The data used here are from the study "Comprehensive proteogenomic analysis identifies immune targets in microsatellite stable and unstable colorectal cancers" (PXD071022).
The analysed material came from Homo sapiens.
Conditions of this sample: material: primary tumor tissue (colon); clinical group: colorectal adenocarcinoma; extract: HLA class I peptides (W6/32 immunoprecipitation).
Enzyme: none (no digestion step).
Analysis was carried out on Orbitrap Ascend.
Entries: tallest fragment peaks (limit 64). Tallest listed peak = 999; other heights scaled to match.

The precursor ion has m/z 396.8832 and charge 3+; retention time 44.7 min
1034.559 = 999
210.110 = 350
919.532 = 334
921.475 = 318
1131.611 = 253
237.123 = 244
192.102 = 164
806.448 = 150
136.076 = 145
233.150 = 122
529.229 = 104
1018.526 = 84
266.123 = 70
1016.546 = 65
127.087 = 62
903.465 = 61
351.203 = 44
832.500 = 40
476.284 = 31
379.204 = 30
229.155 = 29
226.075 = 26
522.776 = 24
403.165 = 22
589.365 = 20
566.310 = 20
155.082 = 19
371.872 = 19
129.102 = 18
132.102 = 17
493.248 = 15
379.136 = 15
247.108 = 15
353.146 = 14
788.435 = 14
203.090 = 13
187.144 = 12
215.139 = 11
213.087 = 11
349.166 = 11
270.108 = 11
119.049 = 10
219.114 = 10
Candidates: {"GPDSSRLTSRL": "firm"}
Modifications: none
Calculated mass: 1187.6258 Da
Precursor mass error: +1.6 ppm
Share of listed intensity explained: 47%
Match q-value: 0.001
Protein match: Amino acid transporter heavy chain SLC3A1 (SLC3A1, Q07837)
Precursor neutral mass: 1187.628 Da
Order not fixed by the main ion series: S5-R6, T8-R10
Ion assignments: y9 = 1034.559 | y8 = 919.532 | y10 = 1131.611 | y9-H2O = 1016.546 | a2 = 127.087 | y7 = 832.500 | y4 = 476.284 | y5 = 589.365 | y10++ = 566.310 | b2 = 155.082 | y1 = 132.102 | int(LT-CO) = 187.144 | int(LT) = 215.139 | int(PD) = 213.087 | b3 = 270.108